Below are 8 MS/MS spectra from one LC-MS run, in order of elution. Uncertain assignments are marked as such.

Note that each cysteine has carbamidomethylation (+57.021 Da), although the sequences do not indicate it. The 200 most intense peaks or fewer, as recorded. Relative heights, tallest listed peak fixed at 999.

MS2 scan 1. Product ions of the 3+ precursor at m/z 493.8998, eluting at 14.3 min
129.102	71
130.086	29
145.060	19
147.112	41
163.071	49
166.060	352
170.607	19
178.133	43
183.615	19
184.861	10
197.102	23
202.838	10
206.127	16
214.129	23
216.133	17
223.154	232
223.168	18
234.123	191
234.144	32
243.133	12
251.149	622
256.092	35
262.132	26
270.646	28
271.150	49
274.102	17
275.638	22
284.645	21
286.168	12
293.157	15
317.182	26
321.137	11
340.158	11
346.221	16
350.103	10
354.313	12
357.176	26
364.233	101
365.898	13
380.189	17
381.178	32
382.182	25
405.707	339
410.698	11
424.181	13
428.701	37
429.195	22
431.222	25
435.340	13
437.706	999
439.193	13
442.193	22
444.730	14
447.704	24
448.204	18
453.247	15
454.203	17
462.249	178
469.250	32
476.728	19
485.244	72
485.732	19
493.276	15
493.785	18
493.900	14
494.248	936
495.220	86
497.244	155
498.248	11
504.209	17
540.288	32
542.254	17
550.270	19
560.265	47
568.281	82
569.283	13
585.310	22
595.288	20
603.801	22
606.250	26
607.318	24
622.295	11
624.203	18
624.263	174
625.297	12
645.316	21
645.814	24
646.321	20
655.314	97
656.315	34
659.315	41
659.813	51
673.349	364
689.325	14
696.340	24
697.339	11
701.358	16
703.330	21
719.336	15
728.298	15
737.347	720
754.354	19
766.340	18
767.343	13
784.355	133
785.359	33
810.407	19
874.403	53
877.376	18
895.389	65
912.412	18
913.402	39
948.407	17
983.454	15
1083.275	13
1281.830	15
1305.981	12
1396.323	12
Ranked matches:
* GRGPEAQEGRPAE(-18.01)SG (probable)
Precursor error: -5.8 ppm
Intensity explained: 16%
Labelled peaks: b_5 at 497.244, y_8 at 784.355, y_7 at 655.314, b_6 at 568.281, y_9-NH3 at 895.389, b_13++ isotope at 659.813, y_2 at 163.071, b_3 at 271.150, b_13++ at 659.315, y_3-H2O at 256.092, y_7 isotope at 656.315, y_8 isotope at 785.359, a_5 at 469.250, a_6 at 540.288, y_9-H2O++ at 447.704, b_7 at 696.340, b_2-NH3 at 197.102, b_2 at 214.129, y_5 at 442.193, b_6-H2O++ at 275.638, b_12++ at 603.801, y_14-NH3++ at 703.330, b_6++ at 284.645, b_12-NH3++ at 595.288, b_6-H2O at 550.270, y_2-H2O at 145.060, y_9-H2O++ isotope at 448.204, y_9 at 912.412, y_8-H2O at 766.340, y_3 at 274.102, y_10 at 983.454, prec+++ at 493.900, y_5-H2O at 424.181, y_8-H2O isotope at 767.343, b_6 isotope at 569.283, b_5 isotope at 498.248, b_7 isotope at 697.339, b_7-NH3++ at 340.158

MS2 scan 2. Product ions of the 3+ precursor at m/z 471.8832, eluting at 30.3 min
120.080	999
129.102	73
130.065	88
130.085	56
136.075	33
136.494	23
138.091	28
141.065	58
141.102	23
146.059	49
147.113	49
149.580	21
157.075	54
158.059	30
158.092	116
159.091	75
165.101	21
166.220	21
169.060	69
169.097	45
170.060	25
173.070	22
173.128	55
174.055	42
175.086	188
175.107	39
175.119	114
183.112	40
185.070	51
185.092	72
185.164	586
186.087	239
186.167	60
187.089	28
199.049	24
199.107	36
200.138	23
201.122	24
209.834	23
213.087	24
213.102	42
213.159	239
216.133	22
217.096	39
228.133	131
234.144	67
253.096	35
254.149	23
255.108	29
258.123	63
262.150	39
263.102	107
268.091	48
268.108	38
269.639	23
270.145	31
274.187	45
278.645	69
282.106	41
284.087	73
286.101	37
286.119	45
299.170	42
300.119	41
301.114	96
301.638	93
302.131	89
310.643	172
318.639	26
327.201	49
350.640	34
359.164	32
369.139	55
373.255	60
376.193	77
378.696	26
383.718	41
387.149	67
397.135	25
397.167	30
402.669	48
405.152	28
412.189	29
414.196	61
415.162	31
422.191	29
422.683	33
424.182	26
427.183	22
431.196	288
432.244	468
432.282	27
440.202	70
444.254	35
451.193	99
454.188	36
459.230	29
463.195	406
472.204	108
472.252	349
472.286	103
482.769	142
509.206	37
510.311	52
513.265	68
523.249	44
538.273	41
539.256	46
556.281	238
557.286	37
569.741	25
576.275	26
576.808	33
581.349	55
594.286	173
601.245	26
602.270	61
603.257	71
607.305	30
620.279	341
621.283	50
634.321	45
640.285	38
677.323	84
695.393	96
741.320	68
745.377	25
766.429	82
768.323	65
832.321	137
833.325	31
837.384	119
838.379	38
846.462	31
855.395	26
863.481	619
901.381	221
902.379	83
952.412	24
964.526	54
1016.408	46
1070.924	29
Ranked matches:
* VLNADPS(-18.01)DPM(+15.99)NSR (possible)
* VLNADPSD(-18.01)PM(+15.99)NSR (unlikely)
The doubt is over which residue is modified.
Labelled peaks (top candidate): a_2 at 185.164, y_5 at 620.279, b_2 at 213.159, y_5-CH4SO at 556.281, y_8 at 901.381, y_5++ at 310.643, y_8-CH4SO at 837.384, y_1-NH3 at 158.092, y_1 at 175.119, y_8++ at 451.193, internal-NAD at 301.114, y_5-H2O++ at 301.638, y_5-NH3++ at 302.131, y_8 isotope at 902.379, y_3 at 376.193, y_5-NH3 at 603.257, y_5-CH4SO++ at 278.645, b_5 at 513.265, internal-LNAD at 414.196, y_5-H2O at 602.270, a_2 isotope at 186.167, y_5 isotope at 621.283, b_3 at 327.201, y_7++ at 402.669, y_9 at 1016.408, internal-LNA at 299.170, internal-DPS(-18.01) at 282.106, y_2 at 262.150, y_5-CH4SO isotope at 557.286, y_3-NH3 at 359.164, y_4-CH4SO at 459.230, y_11++ at 601.245, internal-DPS(-18.01)D at 397.135, y_9-CH4SO at 952.412

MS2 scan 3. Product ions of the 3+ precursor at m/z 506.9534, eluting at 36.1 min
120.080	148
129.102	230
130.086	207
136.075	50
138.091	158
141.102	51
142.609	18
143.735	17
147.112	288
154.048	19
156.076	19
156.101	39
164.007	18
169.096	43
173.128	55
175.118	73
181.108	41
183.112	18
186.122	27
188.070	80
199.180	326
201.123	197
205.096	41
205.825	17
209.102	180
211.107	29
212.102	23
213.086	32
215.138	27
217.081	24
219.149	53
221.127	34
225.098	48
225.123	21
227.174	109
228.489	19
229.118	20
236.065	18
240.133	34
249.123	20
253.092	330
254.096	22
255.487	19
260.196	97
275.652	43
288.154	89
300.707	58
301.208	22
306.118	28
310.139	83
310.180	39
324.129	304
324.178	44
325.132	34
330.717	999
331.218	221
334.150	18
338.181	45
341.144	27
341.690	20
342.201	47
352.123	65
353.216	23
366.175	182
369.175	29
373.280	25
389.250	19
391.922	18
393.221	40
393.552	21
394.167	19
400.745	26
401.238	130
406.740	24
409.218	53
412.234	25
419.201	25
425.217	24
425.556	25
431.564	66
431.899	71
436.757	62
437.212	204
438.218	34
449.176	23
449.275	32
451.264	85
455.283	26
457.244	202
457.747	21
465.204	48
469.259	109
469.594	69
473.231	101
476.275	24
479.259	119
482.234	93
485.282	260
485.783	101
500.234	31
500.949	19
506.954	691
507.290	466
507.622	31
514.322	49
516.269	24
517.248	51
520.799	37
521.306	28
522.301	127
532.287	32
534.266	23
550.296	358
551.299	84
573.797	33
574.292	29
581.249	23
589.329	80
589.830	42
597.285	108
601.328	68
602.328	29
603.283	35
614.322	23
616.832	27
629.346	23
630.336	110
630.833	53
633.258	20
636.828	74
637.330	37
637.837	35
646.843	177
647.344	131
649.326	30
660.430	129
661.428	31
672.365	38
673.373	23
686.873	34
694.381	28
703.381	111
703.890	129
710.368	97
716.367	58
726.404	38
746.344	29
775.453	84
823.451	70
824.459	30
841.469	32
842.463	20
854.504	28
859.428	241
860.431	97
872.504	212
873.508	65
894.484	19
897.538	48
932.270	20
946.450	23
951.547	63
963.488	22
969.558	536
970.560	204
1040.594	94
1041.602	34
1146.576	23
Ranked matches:
* ILDHAPPDSK(+72.02)IIK (likely)
Labelled peaks: y_5++ at 330.717, prec+++ at 506.954, y_8 at 969.558, prec+++ isotope at 507.290, b_5 at 550.296, internal-DH at 253.092, a_2 at 199.180, internal-DHA at 324.129, y_1 at 147.112, y_8++ at 485.282, b_8 at 859.428, y_1-H2O at 129.102, y_5++ isotope at 331.218, y_7 at 872.504, y_1-NH3 at 130.086, internal-LDHA at 437.212, y_8 isotope at 970.560, internal-LD-CO at 201.123, internal-LDH at 366.175, internal-HA at 209.102, y_11++ at 646.843, y_11++ isotope at 647.344, internal-SK(+72.02)I at 401.238, y_5 at 660.430, a_5 at 522.301, b_4 at 479.259, y_12++ at 703.381, b_11++ at 630.336, b_2 at 227.174, y_12+++ at 469.259, internal-PPDSK(+72.02) at 597.285, y_8++ isotope at 485.783, y_2 at 260.196, internal-PPDSK(+72.02)I at 710.368, b_8 isotope at 860.431, y_9 at 1040.594, internal-SK(+72.02) at 288.154, a_4 at 451.264, b_5 isotope at 551.299, y_6 at 775.453, internal-PPD at 310.139, y_10++ at 589.329, y_11+++ isotope at 431.899, y_12+++ isotope at 469.594, y_11+++ at 431.564, y_7 isotope at 873.508, y_8-H2O at 951.547, y_7++ at 436.757, b_11++ isotope at 630.833, internal-AP-CO at 141.102, internal-SK(+72.02)II at 514.322, internal-DH-CO at 225.098, b_3 at 342.201, b_6++ at 324.178, internal-AP at 169.096, b_5++ at 275.652, y_10++ isotope at 589.830, internal-HA-CO at 181.108, y_10+++ at 393.221, internal-PDSK(+72.02)II at 726.404, y_9++ at 520.799, internal-DHA isotope at 325.132, b_12++ at 686.873, internal-LDHA isotope at 438.218, b_4++ at 240.133, y_9 isotope at 1041.602, b_10++ at 573.797, internal-PD at 213.086, b_5-H2O at 532.287, internal-PDSK(+72.02) at 500.234, prec+++ 2nd isotope at 507.622, y_5 isotope at 661.428, y_9++ isotope at 521.306, y_12-H2O++ at 694.381, y_3 at 373.280, y_8-H2O++ at 476.275, b_10 at 1146.576, internal-DH isotope at 254.096, y_10+++ isotope at 393.552, internal-LD at 229.118, prec-H2O+++ at 500.949

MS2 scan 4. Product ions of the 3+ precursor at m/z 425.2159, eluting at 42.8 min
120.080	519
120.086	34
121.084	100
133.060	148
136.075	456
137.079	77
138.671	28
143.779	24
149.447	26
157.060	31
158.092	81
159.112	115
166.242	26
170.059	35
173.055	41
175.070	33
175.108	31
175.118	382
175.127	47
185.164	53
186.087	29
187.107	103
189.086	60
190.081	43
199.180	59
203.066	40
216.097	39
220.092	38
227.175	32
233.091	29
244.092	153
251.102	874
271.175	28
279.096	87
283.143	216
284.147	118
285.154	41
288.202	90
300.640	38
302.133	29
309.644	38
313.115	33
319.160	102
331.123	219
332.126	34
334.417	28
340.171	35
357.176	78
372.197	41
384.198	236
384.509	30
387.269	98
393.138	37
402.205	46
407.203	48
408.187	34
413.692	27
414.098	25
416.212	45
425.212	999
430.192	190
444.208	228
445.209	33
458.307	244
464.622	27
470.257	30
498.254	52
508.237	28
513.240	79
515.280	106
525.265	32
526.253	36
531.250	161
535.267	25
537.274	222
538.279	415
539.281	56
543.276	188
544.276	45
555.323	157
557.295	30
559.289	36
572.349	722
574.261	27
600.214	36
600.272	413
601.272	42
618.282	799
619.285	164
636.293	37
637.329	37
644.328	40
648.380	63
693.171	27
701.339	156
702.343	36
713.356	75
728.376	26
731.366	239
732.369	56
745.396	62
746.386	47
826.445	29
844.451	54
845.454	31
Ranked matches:
* VSDQLISEST(-18.01)GR (possible)
* VSDQLISES(-18.01)TGR (possible)
The doubt is over which residue is modified.
Labelled peaks (top candidate): prec+++ at 425.212, y_6 at 618.282, y_6-H2O at 600.272, y_1 at 175.118, y_7 at 731.366, y_4-H2O at 384.198, internal-SDQL at 444.208, internal-SDQ at 331.123, b_4 at 430.192, b_5 at 543.276, y_6 isotope at 619.285, y_5 at 531.250, a_2 at 159.112, a_5 at 515.280, b_2 at 187.107, y_3++ at 158.092, y_5-H2O at 513.240, internal-DQL at 357.176, y_7-H2O at 713.356, y_7 isotope at 732.369, y_8 at 844.451, y_4 at 402.205, b_5 isotope at 544.276, y_6-H2O isotope at 601.272, y_6-H2O++ at 300.640, y_6++ at 309.644, b_5-NH3 at 526.253, internal-SDQ isotope at 332.126, internal-SDQ-H2O at 313.115, internal-SDQL isotope at 445.209, b_5-H2O at 525.265, y_8 isotope at 845.454, internal-DQLI at 470.257, y_8-H2O at 826.445, b_3 at 302.133, y_10-H2O++ at 535.267

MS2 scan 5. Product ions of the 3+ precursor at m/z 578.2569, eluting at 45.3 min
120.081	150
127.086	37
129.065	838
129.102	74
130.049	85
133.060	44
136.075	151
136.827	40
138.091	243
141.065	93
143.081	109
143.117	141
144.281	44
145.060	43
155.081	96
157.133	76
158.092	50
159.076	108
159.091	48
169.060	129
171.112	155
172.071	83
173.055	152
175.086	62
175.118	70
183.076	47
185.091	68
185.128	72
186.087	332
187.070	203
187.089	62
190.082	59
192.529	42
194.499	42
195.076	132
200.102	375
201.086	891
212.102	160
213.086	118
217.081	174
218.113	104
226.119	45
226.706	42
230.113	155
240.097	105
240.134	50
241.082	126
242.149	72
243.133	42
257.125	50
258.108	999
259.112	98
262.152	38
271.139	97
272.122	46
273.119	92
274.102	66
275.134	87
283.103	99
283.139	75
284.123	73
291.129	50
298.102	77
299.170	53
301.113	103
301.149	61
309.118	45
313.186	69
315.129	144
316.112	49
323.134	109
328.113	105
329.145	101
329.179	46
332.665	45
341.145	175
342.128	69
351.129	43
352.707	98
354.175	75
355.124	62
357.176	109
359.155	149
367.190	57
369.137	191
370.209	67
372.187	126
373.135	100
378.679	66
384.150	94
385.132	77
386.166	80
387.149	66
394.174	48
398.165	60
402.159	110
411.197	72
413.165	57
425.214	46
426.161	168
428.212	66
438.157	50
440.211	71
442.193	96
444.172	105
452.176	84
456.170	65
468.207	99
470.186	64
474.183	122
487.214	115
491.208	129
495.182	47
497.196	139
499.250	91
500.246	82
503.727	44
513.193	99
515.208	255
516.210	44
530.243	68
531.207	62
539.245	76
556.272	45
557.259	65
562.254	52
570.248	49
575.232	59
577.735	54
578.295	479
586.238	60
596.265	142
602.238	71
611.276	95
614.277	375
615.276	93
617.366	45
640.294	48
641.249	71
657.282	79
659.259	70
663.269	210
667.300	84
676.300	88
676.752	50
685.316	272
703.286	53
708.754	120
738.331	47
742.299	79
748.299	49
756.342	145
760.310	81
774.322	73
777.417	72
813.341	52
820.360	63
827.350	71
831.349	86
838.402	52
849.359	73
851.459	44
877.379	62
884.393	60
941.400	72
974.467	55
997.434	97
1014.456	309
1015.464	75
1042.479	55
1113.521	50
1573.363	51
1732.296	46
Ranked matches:
* GAEGEAVAAQTGAETN(+0.98)GQA (probable)
Precursor error: -3.4 ppm
Intensity explained: 41%
Labelled peaks: b_3 at 258.108, y_2-NH3 at 201.086, b_2 at 129.065, y_2-H2O at 200.102, b_7 at 614.277, b_8 at 685.316, b_6 at 515.208, b_5-H2O at 426.161, a_3 at 230.113, internal-TGAE at 359.155, b_4 at 315.129, b_7-H2O at 596.265, b_6-H2O at 497.196, y_5 at 491.208, internal-AAQT at 372.187, y_5-NH3 at 474.183, a_6 at 487.214, internal-TN(+0.98)GQ at 402.159, internal-GEAV at 357.176, b_5 at 444.172, b_3-H2O at 240.097, y_2 at 218.113, internal-N(+0.98)GQ at 301.113, y_4-NH3 at 373.135, b_3 isotope at 259.112, internal-AAQ at 271.139, b_7 isotope at 615.276, y_3 at 275.134, y_9-H2O at 831.349, b_8-H2O at 667.300, internal-EGE-H2O at 298.102, internal-AQT-H2O at 283.139, y_9 at 849.359, internal-AVA at 242.149, y_6-H2O at 602.238, internal-AVAA at 313.186, internal-VAAQ at 370.209, internal-AEGE at 387.149, internal-TN(+0.98)G at 274.102, internal-AQT at 301.149, b_12 at 1042.479, y_3-H2O at 257.125, b_13 at 1113.521, internal-EGE at 316.112, b_6 isotope at 516.210

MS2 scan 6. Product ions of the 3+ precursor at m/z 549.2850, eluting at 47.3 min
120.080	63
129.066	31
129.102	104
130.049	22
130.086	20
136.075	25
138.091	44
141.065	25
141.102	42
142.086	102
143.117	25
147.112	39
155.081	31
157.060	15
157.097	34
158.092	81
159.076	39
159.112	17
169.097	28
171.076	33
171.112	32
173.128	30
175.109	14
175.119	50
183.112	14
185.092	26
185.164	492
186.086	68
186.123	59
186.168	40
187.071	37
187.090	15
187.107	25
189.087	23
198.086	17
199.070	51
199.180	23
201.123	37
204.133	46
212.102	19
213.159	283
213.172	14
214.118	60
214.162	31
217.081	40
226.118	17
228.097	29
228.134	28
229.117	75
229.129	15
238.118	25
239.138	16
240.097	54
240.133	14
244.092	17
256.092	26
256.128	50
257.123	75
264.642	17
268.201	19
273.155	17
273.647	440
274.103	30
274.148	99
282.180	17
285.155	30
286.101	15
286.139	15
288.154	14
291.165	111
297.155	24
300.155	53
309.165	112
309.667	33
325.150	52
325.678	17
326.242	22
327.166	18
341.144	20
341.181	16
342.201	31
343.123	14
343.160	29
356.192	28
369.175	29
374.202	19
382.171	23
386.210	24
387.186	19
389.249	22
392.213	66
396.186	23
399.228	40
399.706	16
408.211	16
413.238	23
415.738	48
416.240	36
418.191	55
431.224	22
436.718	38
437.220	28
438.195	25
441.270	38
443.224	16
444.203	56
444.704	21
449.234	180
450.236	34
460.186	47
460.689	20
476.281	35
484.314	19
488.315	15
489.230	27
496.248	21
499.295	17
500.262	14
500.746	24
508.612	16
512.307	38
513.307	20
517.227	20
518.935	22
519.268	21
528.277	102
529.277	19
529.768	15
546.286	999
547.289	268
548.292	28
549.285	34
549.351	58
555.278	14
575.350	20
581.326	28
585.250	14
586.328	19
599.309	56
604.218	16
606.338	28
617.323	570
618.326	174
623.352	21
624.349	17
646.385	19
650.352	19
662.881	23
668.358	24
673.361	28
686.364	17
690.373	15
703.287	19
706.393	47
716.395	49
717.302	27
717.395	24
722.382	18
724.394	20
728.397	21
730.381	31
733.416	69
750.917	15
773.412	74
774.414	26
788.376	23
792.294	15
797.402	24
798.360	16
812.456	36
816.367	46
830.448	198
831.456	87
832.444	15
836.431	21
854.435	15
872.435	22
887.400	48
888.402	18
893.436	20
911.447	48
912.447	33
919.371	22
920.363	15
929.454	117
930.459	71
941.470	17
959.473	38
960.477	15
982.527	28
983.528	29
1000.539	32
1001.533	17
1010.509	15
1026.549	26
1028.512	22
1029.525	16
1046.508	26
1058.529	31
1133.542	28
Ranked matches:
* VILDASSEGGVAPGTSGK picked at isotope +1 (confident)
Intensity explained: 65%
Labelled peaks: y_6 at 546.286, y_7 at 617.323, a_2 at 185.164, y_6++ at 273.647, b_2 at 213.159, y_6 isotope at 547.289, y_5 at 449.234, y_7 isotope at 618.326, b_10 at 929.454, y_7++ at 309.165, y_3 at 291.165, y_1-H2O at 129.102, y_6-H2O at 528.277, y_6++ isotope at 274.148, internal-LD at 229.117, y_9 at 773.412, b_10 isotope at 930.459, y_4 at 392.213, internal-GGV at 214.118, y_2-H2O at 186.123, y_7-H2O at 599.309, internal-LDA at 300.155, internal-SE-H2O at 199.070, internal-PGT at 256.128, y_8 at 716.395, b_10-H2O at 911.447, y_2 at 204.133, internal-AP-CO at 141.102, a_2 isotope at 186.168, internal-SE at 217.081, internal-AS at 159.076, y_1 at 147.112, y_11 at 959.473, b_4 at 441.270, b_5 at 512.307, internal-LD-CO at 201.123, internal-DA at 187.071, y_5 isotope at 450.236, internal-GV at 157.097, y_7++ isotope at 309.667, b_10-H2O isotope at 912.447, internal-TS-H2O at 171.076, internal-VA at 171.112, internal-PG at 155.081, b_2 isotope at 214.162, internal-ILD at 342.201, internal-GGVA at 285.155, internal-DAS at 274.103, internal-EGGV at 343.160, y_13 at 1133.542, internal-AP at 169.097, b_6-H2O at 581.326, y_6 2nd isotope at 548.292, internal-GVA at 228.134, y_12 at 1046.508, y_9 isotope at 774.414, internal-DAS-H2O at 256.092, internal-AS-H2O at 141.065, internal-VA-CO at 143.117, y_2-NH3 at 187.107, internal-PGT-H2O at 238.118, b_8-H2O at 797.402, y_8 isotope at 717.395, b_7-H2O at 668.358, internal-ILDA at 413.238, internal-TS at 189.087, b_3 at 326.242, y_5-H2O at 431.224, b_9 at 872.435, y_1-NH3 at 130.086, b_5 isotope at 513.307, internal-LDAS at 387.186, a_5 at 484.314, y_6-H2O isotope at 529.277, y_4-H2O at 374.202, internal-APGT at 327.166, internal-APG at 226.118, y_11-H2O at 941.470, internal-EGG at 244.092, y_3-H2O at 273.155, b_7 at 686.364, y_6-H2O++ at 264.642, y_11 isotope at 960.477, b_11-H2O at 1010.509

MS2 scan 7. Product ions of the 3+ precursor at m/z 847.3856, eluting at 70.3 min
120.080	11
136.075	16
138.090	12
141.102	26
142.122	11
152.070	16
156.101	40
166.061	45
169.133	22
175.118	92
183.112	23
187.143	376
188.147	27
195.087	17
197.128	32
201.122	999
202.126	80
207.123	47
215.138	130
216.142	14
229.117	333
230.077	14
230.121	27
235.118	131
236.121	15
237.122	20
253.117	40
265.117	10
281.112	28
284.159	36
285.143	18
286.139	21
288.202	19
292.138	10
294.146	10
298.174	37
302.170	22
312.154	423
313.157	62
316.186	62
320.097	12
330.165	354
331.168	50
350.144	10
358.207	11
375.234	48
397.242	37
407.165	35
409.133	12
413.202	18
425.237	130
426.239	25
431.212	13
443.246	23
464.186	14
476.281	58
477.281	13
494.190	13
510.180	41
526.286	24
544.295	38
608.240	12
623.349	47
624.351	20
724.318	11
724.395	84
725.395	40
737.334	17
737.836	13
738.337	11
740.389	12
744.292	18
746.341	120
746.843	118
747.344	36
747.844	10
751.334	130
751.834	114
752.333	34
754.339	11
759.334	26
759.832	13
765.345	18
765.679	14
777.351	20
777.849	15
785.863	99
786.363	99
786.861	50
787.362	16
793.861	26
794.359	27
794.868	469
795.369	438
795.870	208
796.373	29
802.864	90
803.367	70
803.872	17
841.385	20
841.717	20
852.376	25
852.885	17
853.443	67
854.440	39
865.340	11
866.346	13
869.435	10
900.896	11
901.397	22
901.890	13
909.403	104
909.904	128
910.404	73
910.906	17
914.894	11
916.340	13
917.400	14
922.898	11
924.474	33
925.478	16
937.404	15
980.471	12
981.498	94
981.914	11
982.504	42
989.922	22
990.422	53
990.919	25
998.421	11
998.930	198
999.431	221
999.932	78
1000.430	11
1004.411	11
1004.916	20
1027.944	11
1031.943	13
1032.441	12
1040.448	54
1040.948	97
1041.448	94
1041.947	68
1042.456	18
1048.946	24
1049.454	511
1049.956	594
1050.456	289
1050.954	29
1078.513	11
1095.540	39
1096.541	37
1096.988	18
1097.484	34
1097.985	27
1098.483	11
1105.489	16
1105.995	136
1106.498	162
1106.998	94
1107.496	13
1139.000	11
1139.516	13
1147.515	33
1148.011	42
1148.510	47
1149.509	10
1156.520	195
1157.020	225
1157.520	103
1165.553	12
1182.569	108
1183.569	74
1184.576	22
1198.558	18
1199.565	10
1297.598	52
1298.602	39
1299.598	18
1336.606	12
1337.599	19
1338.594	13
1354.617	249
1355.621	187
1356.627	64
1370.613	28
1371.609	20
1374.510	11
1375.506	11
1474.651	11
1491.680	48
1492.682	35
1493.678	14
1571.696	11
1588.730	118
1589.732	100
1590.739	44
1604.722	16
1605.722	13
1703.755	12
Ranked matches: unknown

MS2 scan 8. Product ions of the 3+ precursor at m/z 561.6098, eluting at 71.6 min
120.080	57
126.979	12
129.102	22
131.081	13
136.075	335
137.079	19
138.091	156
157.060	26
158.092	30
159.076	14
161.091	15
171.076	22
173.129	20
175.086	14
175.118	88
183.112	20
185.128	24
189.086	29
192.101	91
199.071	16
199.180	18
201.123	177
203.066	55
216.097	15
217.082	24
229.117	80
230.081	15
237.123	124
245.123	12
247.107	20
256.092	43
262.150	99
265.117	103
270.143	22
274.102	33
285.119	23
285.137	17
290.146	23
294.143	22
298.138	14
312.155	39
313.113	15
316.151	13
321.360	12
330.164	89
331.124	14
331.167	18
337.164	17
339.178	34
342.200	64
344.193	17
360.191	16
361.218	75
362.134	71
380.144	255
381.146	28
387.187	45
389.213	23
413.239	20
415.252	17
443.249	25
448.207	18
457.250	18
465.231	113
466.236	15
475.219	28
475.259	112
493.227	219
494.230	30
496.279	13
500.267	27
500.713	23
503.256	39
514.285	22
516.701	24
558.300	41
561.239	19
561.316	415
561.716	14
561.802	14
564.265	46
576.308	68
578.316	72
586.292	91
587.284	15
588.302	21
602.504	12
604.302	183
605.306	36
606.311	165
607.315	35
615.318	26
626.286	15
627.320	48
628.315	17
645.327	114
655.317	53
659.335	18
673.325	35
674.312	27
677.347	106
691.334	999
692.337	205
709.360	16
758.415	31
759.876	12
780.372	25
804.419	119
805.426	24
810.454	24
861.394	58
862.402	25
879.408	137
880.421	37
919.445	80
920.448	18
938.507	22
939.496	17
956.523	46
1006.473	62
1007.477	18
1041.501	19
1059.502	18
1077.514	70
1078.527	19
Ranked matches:
* YTDLIASDIST(+27.99)NVSR (likely)
* YTDLIASDIS(+27.99)TNVSR (unlikely)
The doubt is over which residue is modified.
Labelled peaks (top candidate): y_6 at 691.334, imm(Y) at 136.075, b_3 at 380.144, b_4 at 493.227, y_6 isotope at 692.337, y_5 at 604.302, internal-IS at 201.123, b_5 at 606.311, b_8 at 879.408, a_2 at 237.123, y_7 at 804.419, a_4 at 465.231, y_4 at 475.259, b_6 at 677.347, b_2 at 265.117, y_2 at 262.150, y_5-H2O at 586.292, internal-TDL at 330.164, y_1 at 175.118, y_8 at 919.445, internal-DL at 229.117, y_3 at 361.218, a_5 at 578.316, b_3-H2O at 362.134, y_10 at 1077.514, internal-DLI at 342.200, y_9 at 1006.473, b_8-H2O at 861.394, internal-SD at 203.066, internal-IASD at 387.187, internal-ASD-H2O at 256.092, internal-TDL-H2O at 312.155, y_5 isotope at 605.306, b_5 isotope at 607.315, y_6-H2O at 673.325, internal-ASD at 274.102, y_1-NH3 at 158.092, b_4 isotope at 494.230, internal-TD-CO at 189.086, b_3 isotope at 381.146, b_4-H2O at 475.219, y_6-NH3 at 674.312, b_8-H2O isotope at 862.402, internal-TDLI at 443.249, internal-IA at 185.128, y_7 isotope at 805.426, internal-TD at 217.082, y_5-NH3++ at 294.143, b_5-H2O at 588.302, b_2-H2O at 247.107, internal-DLIA at 413.239, internal-IS-H2O at 183.112, internal-IS-CO at 173.129, imm(Y) isotope at 137.079, y_10-H2O at 1059.502, y_4-H2O at 457.250, internal-TDL isotope at 331.167, y_8 isotope at 920.448, b_6-H2O at 659.335, y_9 isotope at 1007.477, y_6-H2O++ at 337.164, y_3-NH3 at 344.193, internal-TD-H2O at 199.071, a_4 isotope at 466.236, internal-ST(+27.99)N-H2O at 313.113, internal-AS at 159.076, internal-ST(+27.99)N at 331.124, internal-SDI-H2O at 298.138, internal-SDI at 316.151, internal-AS-CO at 131.081, y_2-NH3 at 245.123

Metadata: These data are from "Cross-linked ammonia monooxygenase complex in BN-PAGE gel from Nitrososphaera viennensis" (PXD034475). The sample under study is from Nitrososphaera viennensis EN76. The sample: strain: EN76; material: membrane protein complex (ammonia monooxygenase band); treatment: DSSO cross-linking; medium: freshwater medium with ammonium chloride and pyruvate, continuous culture; extract: DDM membrane extract, BN-PAGE band 7. Proteolysis was carried out with trypsin. Precursors were fragmented using HCD; instrument: Q Exactive HF.